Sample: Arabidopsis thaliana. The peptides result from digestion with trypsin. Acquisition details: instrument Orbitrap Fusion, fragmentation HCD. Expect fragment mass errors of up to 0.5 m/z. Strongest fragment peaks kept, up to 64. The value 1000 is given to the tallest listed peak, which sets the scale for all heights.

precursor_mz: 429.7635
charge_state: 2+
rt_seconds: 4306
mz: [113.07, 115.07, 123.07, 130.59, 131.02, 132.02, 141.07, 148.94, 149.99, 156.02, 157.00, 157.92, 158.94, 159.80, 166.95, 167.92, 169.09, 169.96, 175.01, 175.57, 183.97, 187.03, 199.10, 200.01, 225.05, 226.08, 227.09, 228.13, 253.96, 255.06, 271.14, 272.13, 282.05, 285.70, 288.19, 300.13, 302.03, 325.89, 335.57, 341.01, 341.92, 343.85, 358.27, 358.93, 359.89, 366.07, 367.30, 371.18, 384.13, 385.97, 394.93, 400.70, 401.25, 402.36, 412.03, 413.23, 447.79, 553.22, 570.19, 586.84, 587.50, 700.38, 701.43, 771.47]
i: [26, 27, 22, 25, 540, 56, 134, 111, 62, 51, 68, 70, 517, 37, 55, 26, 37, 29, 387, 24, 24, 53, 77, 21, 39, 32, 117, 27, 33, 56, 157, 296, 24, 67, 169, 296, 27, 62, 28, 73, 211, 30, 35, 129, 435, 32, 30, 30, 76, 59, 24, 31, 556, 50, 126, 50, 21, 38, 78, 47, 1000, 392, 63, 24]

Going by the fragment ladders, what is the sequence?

The precursor appears at m/z 429.7635 with charge 2+; its neutral mass is 857.512 Da.

Beginning at water plus a proton (19.018), read the y ions from the C-terminus:
y1 175.01: +155.99 = R
y2 288.19: +113.18 = L/I
y3 401.25: +113.06 = L/I
y4 587.50: +186.25 = W
y5 700.38: +112.88 = L/I
y6 771.47: +71.09 = A
Remaining mass between the last y ion and MH+: 87.05 = S

Assigned peptide SALWLLR, theoretical mass 857.512 Da. Caveat: nothing in these steps tells L from I.

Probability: 0.99
Peak labels: y1 = 175.01; y2 = 288.19; y3 = 401.25; y4 = 587.50; y5 = 700.38; y6 = 771.47; b3 = 272.13; y2-NH3 = 271.14; b2-H2O = 141.07; b5-H2O = 553.22; a2 = 131.02; y3 iso1 = 402.36; y5 iso1 = 701.43